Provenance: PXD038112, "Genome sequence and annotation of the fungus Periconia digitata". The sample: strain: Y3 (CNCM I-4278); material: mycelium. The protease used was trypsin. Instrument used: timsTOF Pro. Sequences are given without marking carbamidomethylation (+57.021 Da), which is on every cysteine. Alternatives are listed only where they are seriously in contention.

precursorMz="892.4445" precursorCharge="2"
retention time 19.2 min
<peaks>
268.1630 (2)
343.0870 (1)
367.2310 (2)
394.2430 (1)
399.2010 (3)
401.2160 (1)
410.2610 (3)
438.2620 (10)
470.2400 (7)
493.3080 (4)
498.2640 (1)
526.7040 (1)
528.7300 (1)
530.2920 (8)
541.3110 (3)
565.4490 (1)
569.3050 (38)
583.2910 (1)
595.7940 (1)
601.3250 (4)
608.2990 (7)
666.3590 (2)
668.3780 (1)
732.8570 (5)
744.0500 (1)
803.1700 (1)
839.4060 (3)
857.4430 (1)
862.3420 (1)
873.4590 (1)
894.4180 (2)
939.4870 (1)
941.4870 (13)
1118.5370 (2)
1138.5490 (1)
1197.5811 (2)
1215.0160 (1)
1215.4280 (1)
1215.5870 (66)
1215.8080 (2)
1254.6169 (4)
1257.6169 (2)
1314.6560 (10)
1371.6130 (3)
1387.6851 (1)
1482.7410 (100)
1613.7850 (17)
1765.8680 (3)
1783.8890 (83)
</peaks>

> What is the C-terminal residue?
K, that is, lysine.

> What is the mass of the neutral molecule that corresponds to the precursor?
1782.874 Da, obtained as 2 × (m/z − 1.00728).

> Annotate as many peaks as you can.
* 530.2920 = y5
* 601.3250 = y6
* 857.4430 = y8
* 1118.5370 = y11
* 1215.5870 = y12
* 608.2990 = y12^2
* 1314.6560 = y13
* 1482.7410 = y15
* 1613.7850 = y16
* 399.2010 = b4
* 470.2400 = b5
* 569.3050 = b6
* 666.3590 = b7
* 1254.6169 = b13
* 1197.5811 = y12-18
* 541.3110 = a6
* 1783.8890 = p
* 268.1630 = PAV internal

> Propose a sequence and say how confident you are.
{"VAMPAVPSSSQQAPSQAK": "secure"}

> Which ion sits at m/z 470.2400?
m/z 470.2400 represents b5, namely the first 5 residues (VAMPA), charge 1+.

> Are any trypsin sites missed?
Zero.

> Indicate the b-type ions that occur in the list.
b4, b5, b6, b7 and b13.

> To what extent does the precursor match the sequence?
The deviation from the calculated m/z of 892.4540 is -10.6 ppm.